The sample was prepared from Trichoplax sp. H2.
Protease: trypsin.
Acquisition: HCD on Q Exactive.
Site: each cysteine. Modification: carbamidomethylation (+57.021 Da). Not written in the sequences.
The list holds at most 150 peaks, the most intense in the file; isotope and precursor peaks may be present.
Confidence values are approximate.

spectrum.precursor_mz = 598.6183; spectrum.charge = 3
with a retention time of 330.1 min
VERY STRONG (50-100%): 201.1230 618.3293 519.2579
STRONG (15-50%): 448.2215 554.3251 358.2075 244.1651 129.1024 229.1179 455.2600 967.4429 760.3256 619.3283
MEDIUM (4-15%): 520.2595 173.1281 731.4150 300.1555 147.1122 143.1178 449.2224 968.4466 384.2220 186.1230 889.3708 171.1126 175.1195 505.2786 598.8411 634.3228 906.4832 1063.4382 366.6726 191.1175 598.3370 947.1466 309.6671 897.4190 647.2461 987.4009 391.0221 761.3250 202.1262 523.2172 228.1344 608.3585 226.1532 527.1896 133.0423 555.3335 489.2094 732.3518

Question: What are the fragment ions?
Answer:
147.1122 y1 +K
244.1651 y2 +P
448.2215 y4 +GM[+15.9949]
519.2579 y5 +A
618.3293 y6 +V
309.6671 y6²⁺
731.4150 y7 +I
186.1230 b2 +GK
647.2461 b6
760.3256 b7 +I
889.3708 b8 +E
1063.4382 b10 +SS
129.1024 y1-H2O
226.1532 y2-H2O
384.2220 y4-CH4SO
455.2600 y5-CH4SO
554.3251 y6-CH4SO
523.2172 b10-H2O²⁺
897.4190 p²⁺
143.1178 GI-CO internal
171.1126 GI internal
173.1281 SI-CO internal
201.1230 SI internal
228.1344 VAG internal
300.1555 GIE internal
133.0423 C(cam) immonium
202.1262 SI internal isotope
449.2224 y4 isotope
520.2595 y5 isotope
555.3335 y6-CH4SO isotope
619.3283 y6 isotope
761.3250 b7 isotope

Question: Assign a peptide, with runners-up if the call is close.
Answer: GKDECGIESSIVAGM[+15.9949]PK
How sure: 99%
Alternative assignments: n/a

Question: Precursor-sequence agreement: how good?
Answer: The theoretical m/z is 598.6185, which gives an error of -0.3 ppm.